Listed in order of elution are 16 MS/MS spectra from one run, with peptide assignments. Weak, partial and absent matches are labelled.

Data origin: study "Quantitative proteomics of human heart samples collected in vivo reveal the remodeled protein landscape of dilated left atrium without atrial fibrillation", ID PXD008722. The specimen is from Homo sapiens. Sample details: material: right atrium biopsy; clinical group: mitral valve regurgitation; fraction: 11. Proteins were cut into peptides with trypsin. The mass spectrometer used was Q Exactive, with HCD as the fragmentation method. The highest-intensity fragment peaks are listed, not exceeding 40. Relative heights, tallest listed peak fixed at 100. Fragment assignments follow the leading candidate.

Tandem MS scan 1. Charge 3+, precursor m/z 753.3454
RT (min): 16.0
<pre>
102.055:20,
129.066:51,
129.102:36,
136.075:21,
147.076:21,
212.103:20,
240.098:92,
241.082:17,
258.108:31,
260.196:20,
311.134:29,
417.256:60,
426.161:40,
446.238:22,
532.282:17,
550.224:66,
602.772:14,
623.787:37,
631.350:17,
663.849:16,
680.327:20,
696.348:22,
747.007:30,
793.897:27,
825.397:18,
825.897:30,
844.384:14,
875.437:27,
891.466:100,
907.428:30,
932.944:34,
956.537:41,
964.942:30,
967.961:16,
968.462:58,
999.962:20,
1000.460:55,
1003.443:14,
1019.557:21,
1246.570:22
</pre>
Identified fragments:
- 102.06: a1
- 136.08: immonium Y
- 240.10: b2-H2O
- 241.08: b2-NH3
- 258.11: b2
- 311.13: b3-H2O
- 417.26: y4
- 426.16: b4-H2O
- 446.24: y8++
- 532.28: y5
- 631.35: y6
- 747.01: prec-NH3+++
- 825.40: y14++
- 825.90: y14++ isotope
- 891.47: y8
- 967.96: y17-CH4SO++
- 968.46: y17-CH4SO++ isotope
- 999.96: y17++
- 1000.46: y17++ isotope
- 1019.56: y9
Putative peptide: EQADYC(+57.02)VSHM(+15.99)KPYVDGKGR as its M+2 isotope (prob. 85%)

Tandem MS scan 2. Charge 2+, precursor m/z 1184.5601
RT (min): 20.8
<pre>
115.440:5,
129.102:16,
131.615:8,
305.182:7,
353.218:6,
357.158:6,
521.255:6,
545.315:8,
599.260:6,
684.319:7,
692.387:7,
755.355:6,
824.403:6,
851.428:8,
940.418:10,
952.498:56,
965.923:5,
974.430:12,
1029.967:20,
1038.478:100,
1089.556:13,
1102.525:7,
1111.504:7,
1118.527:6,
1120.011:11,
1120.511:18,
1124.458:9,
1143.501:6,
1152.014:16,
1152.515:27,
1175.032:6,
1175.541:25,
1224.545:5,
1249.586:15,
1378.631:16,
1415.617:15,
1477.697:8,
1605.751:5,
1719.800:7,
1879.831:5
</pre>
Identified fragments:
- 129.10: y1-H2O
- 357.16: int. PVC(+57.02)
- 545.32: y4
- 599.26: int. PVC(+57.02)NQ
- 692.39: y5
- 940.42: y14++
- 952.50: y7
- 1029.97: y16-NH3++
- 1038.48: y16++
- 1089.56: y8
- 1102.53: y17++
- 1118.53: b9
- 1175.54: prec-NH3++
- 1249.59: y9
- 1378.63: y10
- 1415.62: b11
- 1477.70: y11
- 1605.75: y12
- 1719.80: y13
- 1879.83: y14
Putative peptide: YKPVC(+57.02)NQVEC(+57.02)HPYFNQRK as its M+1 isotope (prob. 99%)

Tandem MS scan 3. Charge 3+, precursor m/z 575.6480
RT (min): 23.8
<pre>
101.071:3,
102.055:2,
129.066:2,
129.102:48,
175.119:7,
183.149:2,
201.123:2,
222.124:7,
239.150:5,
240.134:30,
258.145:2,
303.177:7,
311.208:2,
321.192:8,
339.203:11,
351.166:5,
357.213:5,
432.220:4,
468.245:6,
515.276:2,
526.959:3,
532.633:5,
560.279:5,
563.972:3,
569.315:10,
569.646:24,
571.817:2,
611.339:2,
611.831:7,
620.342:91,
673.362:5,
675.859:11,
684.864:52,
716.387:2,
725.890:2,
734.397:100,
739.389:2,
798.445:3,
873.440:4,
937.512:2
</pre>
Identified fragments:
- 101.07: immonium Q
- 102.06: a1
- 129.07: int. GA
- 175.12: y1
- 240.13: b2-H2O
- 258.15: b2
- 303.18: y3
- 339.20: b3-H2O
- 357.21: b3
- 432.22: y4
- 468.25: b4-H2O
- 515.28: y9++
- 532.63: y14+++
- 560.28: y5
- 569.65: prec-H2O+++
- 571.82: y10++
- 611.34: y11-H2O++
- 611.83: y11-NH3++
- 620.34: y11++
- 673.36: y6
- 675.86: y12-H2O++
- 684.86: y12++
- 725.89: y13-NH3++
- 734.40: y13++
- 798.45: y14++
- 873.44: y8
Putative peptide: Q(+0.98)KVEPLRAELQEGAR (prob. 99%)

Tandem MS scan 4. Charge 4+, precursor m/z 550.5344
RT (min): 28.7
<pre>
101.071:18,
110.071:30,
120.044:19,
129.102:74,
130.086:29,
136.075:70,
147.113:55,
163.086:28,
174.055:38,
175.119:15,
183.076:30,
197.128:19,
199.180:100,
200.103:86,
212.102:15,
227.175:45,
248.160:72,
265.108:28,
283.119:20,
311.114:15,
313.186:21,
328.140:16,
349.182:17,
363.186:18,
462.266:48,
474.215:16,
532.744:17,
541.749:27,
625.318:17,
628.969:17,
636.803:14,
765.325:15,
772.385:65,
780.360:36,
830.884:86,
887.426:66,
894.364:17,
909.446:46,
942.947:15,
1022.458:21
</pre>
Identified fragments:
- 101.07: immonium Q
- 110.07: immonium H
- 129.10: y1-H2O
- 130.09: y1-NH3
- 147.11: y1
- 199.18: a2
- 200.10: int. AQ
- 227.18: b2
- 248.16: y2
- 313.19: int. LAQ
- 363.19: y3
- 474.22: int. KESE
- 636.80: y11++
- 765.33: y7
- 780.36: y14++
- 830.88: y15++
- 887.43: y16++
- 894.36: y8
- 942.95: y17-NH3++
- 1022.46: y9
Putative peptide: ILAQITGTEHLKESEADN(+0.98)TK (prob. 99%)

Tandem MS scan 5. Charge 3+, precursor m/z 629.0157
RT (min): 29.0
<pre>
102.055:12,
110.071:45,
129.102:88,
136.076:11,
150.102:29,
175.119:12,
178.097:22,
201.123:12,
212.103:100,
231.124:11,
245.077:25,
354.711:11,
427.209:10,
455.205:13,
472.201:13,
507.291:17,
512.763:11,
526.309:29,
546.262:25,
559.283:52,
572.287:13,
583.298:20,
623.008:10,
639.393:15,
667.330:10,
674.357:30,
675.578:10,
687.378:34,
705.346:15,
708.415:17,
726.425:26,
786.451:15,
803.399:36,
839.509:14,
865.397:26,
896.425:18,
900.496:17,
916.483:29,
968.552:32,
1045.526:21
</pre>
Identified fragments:
- 102.06: immonium E
- 175.12: y1
- 354.71: b7-H2O++
- 526.31: b5
- 546.26: y4
- 623.01: prec-NH3+++
- 639.39: b6
- 674.36: y5
- 708.42: b7-H2O
- 726.43: b7
- 803.40: y6
- 839.51: b8
- 916.48: y7
- 968.55: b9
- 1045.53: y8
Putative peptide: RAVAQLSLELEKEQNR as its M+1 isotope (prob. 99%)

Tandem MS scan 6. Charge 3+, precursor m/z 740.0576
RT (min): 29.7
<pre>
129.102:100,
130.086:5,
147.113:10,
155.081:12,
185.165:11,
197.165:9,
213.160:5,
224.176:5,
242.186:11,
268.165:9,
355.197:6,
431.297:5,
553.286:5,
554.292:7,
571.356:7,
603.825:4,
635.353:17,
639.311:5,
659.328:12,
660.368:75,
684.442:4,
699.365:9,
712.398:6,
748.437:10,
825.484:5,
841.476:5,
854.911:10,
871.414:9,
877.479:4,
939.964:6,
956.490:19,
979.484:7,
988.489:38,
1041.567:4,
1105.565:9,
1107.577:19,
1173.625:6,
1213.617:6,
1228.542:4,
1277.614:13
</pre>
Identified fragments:
- 129.10: y1-H2O
- 130.09: y1-NH3
- 147.11: y1
- 224.18: b2-H2O
- 242.19: b2
- 268.17: int. IPG
- 355.20: int. PGIS
- 431.30: y4
- 553.29: y11++
- 571.36: y6-CH4SO
- 635.35: y6
- 639.31: y13++
- 659.33: y21+++
- 684.44: y7-CH4SO
- 748.44: y7
- 841.48: b9
- 854.91: y18++
- 877.48: y8
- 939.96: y20++
- 956.49: y21-CH4SO++
- 979.48: y21-H2O++
- 988.49: y21++
- 1041.57: y11-CH4SO
- 1105.57: y11
- 1213.62: y13-CH4SO
- 1277.61: y13
Putative peptide: KIPGISSTGVGDGGNELGM(+15.99)GKVK as its M+1 isotope (prob. 99%)

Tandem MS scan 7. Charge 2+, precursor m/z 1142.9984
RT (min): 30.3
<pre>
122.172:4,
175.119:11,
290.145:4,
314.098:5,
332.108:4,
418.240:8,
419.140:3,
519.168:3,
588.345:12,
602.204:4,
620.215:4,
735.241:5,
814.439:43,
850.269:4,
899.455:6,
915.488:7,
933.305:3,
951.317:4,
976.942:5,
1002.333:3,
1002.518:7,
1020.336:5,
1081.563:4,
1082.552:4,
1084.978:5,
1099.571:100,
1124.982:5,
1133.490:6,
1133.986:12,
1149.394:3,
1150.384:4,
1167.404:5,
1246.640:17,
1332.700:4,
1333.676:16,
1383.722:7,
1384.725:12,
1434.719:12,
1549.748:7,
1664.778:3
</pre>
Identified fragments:
- 175.12: y1
- 290.15: y2
- 314.10: b3-H2O
- 332.11: b3
- 418.24: y3
- 419.14: b4
- 588.35: y5
- 602.20: b6-H2O
- 620.22: b6
- 735.24: b7
- 814.44: y7
- 850.27: b8
- 915.49: y8
- 933.31: b9-H2O
- 951.32: b9
- 976.94: y18++
- 1002.52: y9
- 1020.34: b10-H2O
- 1081.56: y10-H2O
- 1082.55: y10-NH3
- 1084.98: y20++
- 1099.57: y10
- 1133.49: prec-H2O++
- 1133.99: prec-NH3++
- 1167.40: b11-H2O
- 1246.64: y11
- 1333.68: y12
- 1434.72: y13
- 1549.75: y14
- 1664.78: y15
Putative peptide: DSESSNDDTSFPSTPEGIKDR as its M+1 isotope (prob. 99%)

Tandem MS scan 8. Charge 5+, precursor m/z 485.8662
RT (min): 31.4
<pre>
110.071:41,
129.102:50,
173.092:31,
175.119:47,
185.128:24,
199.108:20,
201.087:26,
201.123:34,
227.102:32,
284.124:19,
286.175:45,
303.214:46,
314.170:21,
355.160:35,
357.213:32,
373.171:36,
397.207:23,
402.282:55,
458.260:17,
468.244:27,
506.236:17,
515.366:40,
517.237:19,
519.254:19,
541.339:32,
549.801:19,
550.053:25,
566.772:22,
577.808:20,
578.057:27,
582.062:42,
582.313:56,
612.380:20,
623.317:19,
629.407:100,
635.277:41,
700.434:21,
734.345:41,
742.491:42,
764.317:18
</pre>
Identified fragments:
- 110.07: immonium H
- 175.12: y1
- 201.12: a2
- 303.21: y2
- 402.28: y3
- 506.24: int. SRFD
- 515.37: y4
- 541.34: y9++
- 612.38: y5-NH3
- 629.41: y5
- 734.35: b6
- 742.49: y6
Putative peptide: VESRFDEHQSKPEILNLVKR as its M+1 isotope (prob. 90%)

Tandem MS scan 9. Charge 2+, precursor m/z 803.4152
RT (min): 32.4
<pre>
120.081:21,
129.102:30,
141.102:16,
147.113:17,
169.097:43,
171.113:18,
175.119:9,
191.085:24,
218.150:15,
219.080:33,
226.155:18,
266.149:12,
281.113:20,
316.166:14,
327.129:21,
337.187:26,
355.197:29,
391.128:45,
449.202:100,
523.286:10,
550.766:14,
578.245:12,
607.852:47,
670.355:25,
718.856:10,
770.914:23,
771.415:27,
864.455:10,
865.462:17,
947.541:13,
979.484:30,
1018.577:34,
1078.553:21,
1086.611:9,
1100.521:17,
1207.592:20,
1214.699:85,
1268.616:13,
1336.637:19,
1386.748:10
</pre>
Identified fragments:
- 120.08: immonium F
- 129.10: y1-H2O
- 147.11: y1
- 191.09: a2
- 218.15: y2
- 219.08: b2
- 327.13: b4-CH4SO
- 391.13: b4
- 607.85: y11++
- 770.91: prec-CH4SO++
- 771.42: prec-CH4SO++ isotope
- 947.54: y8
- 1018.58: y9
- 1214.70: y11
- 1386.75: y13
Putative peptide: M(+15.99)AGDPVANVRFNVAK as its M+1 isotope (prob. 90%)

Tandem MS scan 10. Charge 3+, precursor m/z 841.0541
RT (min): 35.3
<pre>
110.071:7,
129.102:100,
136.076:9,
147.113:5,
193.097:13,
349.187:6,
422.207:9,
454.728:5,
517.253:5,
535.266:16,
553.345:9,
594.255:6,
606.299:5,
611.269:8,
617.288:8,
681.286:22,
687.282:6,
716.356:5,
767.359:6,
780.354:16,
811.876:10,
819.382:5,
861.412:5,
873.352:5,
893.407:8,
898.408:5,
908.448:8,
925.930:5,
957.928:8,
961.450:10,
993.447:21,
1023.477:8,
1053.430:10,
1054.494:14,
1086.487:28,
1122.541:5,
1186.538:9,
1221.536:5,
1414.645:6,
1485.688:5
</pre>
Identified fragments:
- 110.07: immonium H
- 129.10: y1-H2O
- 136.08: immonium Y
- 147.11: y1
- 193.10: a2
- 349.19: b3
- 422.21: y3
- 454.73: y8++
- 517.25: b4-H2O
- 535.27: b4
- 594.26: y5
- 606.30: b5
- 611.27: b10++
- 617.29: y6-CH4SO
- 681.29: y6
- 716.36: y7-CH4SO
- 767.36: y19+++
- 780.35: y7
- 811.88: y14++
- 819.38: prec-CH4SO+++
- 861.41: y15-CH4SO++
- 893.41: y15++
- 898.41: b7
- 908.45: y8
- 925.93: y16-CH4SO++
- 957.93: y16++
- 961.45: y17-CH4SO++
- 993.45: y17++
- 1023.48: y9
- 1054.49: y18-CH4SO++
- 1086.49: y18++
- 1122.54: y10-CH4SO
- 1186.54: y10
- 1221.54: b10
- 1414.65: y12
- 1485.69: y13
Putative peptide: GYKWAEYHADIYDKVSGDM(+15.99)QK as its M+1 isotope (prob. 99%)

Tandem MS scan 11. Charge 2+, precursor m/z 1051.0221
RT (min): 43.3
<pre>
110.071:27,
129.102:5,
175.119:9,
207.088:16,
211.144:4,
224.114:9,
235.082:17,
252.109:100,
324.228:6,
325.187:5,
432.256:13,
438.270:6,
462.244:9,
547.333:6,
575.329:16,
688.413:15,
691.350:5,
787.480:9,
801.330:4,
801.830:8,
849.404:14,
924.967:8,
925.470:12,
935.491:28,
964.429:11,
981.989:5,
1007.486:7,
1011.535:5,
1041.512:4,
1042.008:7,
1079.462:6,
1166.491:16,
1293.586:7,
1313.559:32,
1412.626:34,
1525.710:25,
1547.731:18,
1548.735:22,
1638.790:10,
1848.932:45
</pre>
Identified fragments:
- 110.07: immonium H
- 175.12: y1
- 211.14: int. PL
- 224.11: a2
- 235.08: b2-NH3
- 252.11: b2
- 324.23: int. PLL
- 325.19: int. NPL
- 432.26: y3
- 438.27: int. NPLL
- 462.24: b4
- 547.33: a5
- 575.33: b5
- 688.41: b6
- 787.48: b7
- 849.40: y7
- 924.97: y16++
- 925.47: y16++ isotope
- 964.43: y8
- 981.99: y17++
- 1041.51: prec-H2O++
- 1042.01: prec-NH3++
- 1079.46: y9
- 1166.49: y10
- 1313.56: y11
- 1412.63: y12
- 1525.71: y13
- 1638.79: y14
- 1848.93: y16
Putative peptide: HNPLLIVFSDDQSSDKER as its M+1 isotope (prob. 99%)

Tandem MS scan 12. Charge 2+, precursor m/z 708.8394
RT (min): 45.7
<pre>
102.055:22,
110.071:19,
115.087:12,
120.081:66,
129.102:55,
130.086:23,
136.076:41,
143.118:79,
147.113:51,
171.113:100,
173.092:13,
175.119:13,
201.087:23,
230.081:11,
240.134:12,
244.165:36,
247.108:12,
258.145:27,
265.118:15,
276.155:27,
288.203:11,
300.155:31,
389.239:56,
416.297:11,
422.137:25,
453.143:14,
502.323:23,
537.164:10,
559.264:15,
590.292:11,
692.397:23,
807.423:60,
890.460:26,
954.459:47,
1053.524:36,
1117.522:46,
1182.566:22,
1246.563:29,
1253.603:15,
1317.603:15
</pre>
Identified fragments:
- 102.06: immonium E
- 129.10: y1-H2O
- 130.09: y1-NH3
- 136.08: immonium Y
- 143.12: a2
- 147.11: y1
- 171.11: b2
- 173.09: int. AE-CO
- 201.09: int. AE
- 258.15: y2-H2O
- 276.16: y2
- 300.16: b3
- 389.24: y3
- 453.14: int. M(+15.99)DW(+3.99)
- 502.32: y4
- 559.26: y8++
- 692.40: y5
- 807.42: y6
- 890.46: y7-CH4SO
- 954.46: y7
- 1053.52: y8-CH4SO
- 1117.52: y8
- 1182.57: y9-CH4SO
- 1246.56: y9
- 1253.60: y10-CH4SO
- 1317.60: y10
Putative peptide: VAEYM(+15.99)DW(+3.99)ILEK (prob. 90%)

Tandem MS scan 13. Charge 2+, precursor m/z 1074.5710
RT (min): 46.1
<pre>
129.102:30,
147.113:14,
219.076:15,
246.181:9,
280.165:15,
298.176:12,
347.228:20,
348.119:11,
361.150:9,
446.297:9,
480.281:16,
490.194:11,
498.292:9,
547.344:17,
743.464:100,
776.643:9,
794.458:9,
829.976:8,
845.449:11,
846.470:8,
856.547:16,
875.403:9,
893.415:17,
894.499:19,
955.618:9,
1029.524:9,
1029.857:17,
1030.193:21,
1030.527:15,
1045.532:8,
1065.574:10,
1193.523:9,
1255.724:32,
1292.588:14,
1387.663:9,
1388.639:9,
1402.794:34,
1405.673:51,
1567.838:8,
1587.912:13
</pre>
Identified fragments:
- 129.10: y1-H2O
- 147.11: y1
- 246.18: y2
- 280.17: int. PVT-H2O
- 298.18: int. PVT
- 347.23: y3
- 348.12: int. W(+31.99)E
- 361.15: b3
- 446.30: y4
- 490.19: b4
- 498.29: int. PVTVT
- 547.34: y5
- 743.46: y7
- 794.46: y15++
- 829.98: y16++
- 856.55: y8
- 875.40: b8-H2O
- 893.42: b8
- 894.50: y17++
- 955.62: y9
- 1030.53: y19-NH3++
- 1193.52: b11
- 1255.72: y12
- 1292.59: b12
- 1387.66: b13-H2O
- 1388.64: b13-NH3
- 1402.79: y13
- 1405.67: b13
- 1587.91: y15
Putative peptide: AAW(+31.99)EAGKFGNEVIPVTVTVK (prob. 85%)

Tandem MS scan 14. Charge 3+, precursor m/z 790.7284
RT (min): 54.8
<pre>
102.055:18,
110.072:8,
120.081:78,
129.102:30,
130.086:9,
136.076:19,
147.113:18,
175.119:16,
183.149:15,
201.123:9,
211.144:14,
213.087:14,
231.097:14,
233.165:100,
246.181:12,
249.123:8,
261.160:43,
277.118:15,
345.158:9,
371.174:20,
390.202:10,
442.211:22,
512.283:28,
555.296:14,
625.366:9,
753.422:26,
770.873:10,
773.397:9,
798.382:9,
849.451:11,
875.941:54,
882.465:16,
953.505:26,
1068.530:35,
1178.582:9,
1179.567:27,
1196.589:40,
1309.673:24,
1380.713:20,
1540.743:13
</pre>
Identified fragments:
- 102.06: immonium E
- 110.07: immonium H
- 120.08: immonium F
- 129.10: y1-H2O
- 130.09: y1-NH3
- 147.11: y1
- 183.15: int. PL-CO
- 211.14: int. PL
- 213.09: int. Q(+0.98)T-H2O
- 231.10: int. Q(+0.98)T
- 233.17: a2
- 246.18: y2
- 249.12: int. FQ(+0.98)-CO
- 261.16: b2
- 277.12: int. FQ(+0.98)
- 345.16: int. LC(+57.02)A
- 371.17: int. PLC(+57.02)
- 390.20: b3
- 442.21: int. PLC(+57.02)A
- 512.28: y4
- 555.30: int. PLC(+57.02)AI
- 625.37: y5
- 753.42: y7
- 770.87: y14++
- 875.94: y16++
- 882.47: y8
- 953.51: y9
- 1068.53: y10
- 1178.58: y11-H2O
- 1179.57: y11-NH3
- 1196.59: y11
- 1309.67: y12
- 1380.71: y13
- 1540.74: y14
Putative peptide: LFQ(+0.98)TEPLC(+57.02)AIQDAEGAIHEVK (prob. 98%)

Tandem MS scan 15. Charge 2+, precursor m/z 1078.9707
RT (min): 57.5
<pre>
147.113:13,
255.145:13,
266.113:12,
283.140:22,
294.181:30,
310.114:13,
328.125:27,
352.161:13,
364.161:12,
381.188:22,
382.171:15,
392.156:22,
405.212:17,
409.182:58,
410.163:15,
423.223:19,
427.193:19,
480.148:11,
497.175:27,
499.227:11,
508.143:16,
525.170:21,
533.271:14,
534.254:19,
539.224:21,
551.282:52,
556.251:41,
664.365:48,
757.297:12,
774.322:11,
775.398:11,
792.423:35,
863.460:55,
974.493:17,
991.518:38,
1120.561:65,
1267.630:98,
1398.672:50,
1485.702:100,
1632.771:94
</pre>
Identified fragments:
- 147.11: y1
- 294.18: y2
- 328.13: b4-H3PO4
- 405.21: y3-H2O
- 423.22: y3
- 427.19: b5-H3PO4
- 497.18: a5
- 508.14: b5-NH3
- 525.17: b5
- 533.27: y4-H2O
- 534.25: y4-NH3
- 551.28: y4
- 664.37: y5
- 775.40: y6-NH3
- 792.42: y6
- 863.46: y7
- 974.49: y8-NH3
- 991.52: y8
- 1120.56: y9
- 1267.63: y10
- 1398.67: y11
- 1485.70: y12
- 1632.77: y13
Putative peptide: GSS(+79.97)NVFSMFEQAQIQEFK (prob. 75%) / GS(+79.97)SNVFSMFEQAQIQEFK (prob. 25%)
Too few site-determining ions to place the modification firmly.

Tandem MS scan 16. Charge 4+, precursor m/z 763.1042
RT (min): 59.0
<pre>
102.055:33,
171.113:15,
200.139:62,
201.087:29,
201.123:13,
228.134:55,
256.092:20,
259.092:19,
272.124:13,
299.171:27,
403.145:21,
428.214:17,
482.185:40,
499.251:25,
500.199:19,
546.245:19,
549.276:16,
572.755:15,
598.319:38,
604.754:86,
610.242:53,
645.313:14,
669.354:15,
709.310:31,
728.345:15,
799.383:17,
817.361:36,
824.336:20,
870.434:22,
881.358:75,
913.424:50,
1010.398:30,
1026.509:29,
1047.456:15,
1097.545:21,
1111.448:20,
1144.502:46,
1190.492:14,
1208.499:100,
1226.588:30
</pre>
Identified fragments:
- 102.06: immonium E
- 171.11: int. AV
- 200.14: a2
- 201.09: int. AE
- 228.13: b2
- 259.09: int. EE
- 272.12: int. AEA
- 299.17: b3
- 403.15: int. GSEE
- 428.21: b4
- 482.19: y3
- 499.25: b5
- 500.20: int. PTEGD
- 546.25: y4-CH4SO
- 572.76: y10-CH4SO++
- 598.32: b6
- 604.75: y10++
- 610.24: y4
- 645.31: y5-CH4SO
- 669.35: b7
- 709.31: y5
- 817.36: y7-CH4SO
- 824.34: y6
- 881.36: y7
- 913.42: b9
- 1010.40: y8
- 1026.51: b10
- 1047.46: y9-CH4SO
- 1097.55: b11
- 1111.45: y9
- 1144.50: y10-CH4SO
- 1190.49: y10-H2O
- 1208.50: y10
- 1226.59: b12
Putative peptide: NLAEAVAEDLAEVLGSEEPTEGDVQC(+57.02)M(+15.99)R as its M+1 isotope (prob. 99%)